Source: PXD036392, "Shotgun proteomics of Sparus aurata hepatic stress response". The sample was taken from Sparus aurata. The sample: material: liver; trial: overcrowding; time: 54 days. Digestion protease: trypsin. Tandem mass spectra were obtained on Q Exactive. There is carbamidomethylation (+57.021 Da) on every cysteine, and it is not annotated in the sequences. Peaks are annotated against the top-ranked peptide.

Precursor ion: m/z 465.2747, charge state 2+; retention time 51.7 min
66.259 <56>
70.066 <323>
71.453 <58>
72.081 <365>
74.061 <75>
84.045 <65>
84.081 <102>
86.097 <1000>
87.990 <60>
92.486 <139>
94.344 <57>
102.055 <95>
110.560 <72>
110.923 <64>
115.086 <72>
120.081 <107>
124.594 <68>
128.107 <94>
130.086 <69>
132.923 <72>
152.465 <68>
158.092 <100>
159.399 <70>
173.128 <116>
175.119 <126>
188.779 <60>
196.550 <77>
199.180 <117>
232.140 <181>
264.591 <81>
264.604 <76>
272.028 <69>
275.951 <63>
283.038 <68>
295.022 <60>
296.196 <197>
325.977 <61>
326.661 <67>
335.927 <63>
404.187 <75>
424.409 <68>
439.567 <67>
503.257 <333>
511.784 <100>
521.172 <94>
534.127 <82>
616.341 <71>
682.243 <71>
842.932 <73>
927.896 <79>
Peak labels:
y1 +R 175.119
y2 +G 232.140
y4 +GD 404.187
y5 +V 503.257
y6 +I 616.341
y1-NH3 158.092
b3-H2O 296.196
a2 173.128
imm. V 72.081
imm. T 74.061
imm. L/I 86.097
Peptide call: VTLIVGDGR
Estimated confidence: almost certain, 99%
Modifications: none
Error: +0.7 ppm
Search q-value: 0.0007
Taxon: Sparus aurata
Precursor neutral mass: 928.535 Da